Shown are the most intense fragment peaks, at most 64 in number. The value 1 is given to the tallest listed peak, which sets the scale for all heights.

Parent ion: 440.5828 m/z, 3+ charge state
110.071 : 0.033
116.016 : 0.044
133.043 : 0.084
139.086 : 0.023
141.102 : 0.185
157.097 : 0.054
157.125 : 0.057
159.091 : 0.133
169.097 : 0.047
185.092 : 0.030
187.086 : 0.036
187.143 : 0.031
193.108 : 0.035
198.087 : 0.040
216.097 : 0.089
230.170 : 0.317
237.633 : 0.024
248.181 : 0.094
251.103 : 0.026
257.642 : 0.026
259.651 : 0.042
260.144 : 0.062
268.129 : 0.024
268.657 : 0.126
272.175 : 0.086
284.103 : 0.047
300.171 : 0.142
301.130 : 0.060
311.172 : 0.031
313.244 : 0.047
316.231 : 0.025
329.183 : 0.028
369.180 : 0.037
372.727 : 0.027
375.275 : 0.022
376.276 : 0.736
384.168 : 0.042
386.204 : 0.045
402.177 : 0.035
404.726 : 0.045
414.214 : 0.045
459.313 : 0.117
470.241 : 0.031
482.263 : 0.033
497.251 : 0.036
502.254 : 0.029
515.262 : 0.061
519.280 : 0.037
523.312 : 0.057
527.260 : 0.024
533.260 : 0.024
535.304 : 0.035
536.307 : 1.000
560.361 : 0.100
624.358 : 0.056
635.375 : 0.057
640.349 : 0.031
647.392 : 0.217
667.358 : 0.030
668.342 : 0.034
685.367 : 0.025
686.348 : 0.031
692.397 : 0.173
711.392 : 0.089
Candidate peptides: {"LWNTLGVC(cam)K(tmt)": 0.99}
PTMs: carbamidomethylation on C8 and a TMT 6/10/11-plex tag on K9 | Elemental formula: C57[13C]4H99N14[15N]O15S | Mass error: -0.3 ppm | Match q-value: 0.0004 | From protein: Small ribosomal subunit protein RACK1 (RACK1, P63244) | Measured neutral mass: 1318.727 Da | Order not shown by the fragments: L1-W2
Fragment matches:
133.043 → imm C(cam)
157.097 → GV internal
159.091 → imm W
198.087 → NT-18 internal
216.097 → NT internal
230.170 → tag ion
260.144 → y2-17^2+
268.657 → y2^2+
272.175 → a2
300.171 → b2
301.130 → WN internal
311.172 → NTL-18 internal
329.183 → NTL internal
376.276 → y1
384.168 → WNT-18 internal
386.204 → NTLG internal
402.177 → WNT internal
414.214 → b3
497.251 → b4-18
515.262 → b4
519.280 → y2-17
536.307 → y2
635.375 → y3
667.358 → b6-18
668.342 → b6-17
685.367 → b6
692.397 → y4

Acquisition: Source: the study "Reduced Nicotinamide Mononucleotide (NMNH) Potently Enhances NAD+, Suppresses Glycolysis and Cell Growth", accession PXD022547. The sample is from Homo sapiens. Sample conditions: material: cultured cells. The digestion used trypsin. Mass spectrometer Orbitrap Fusion Lumos, fragmentation HCD.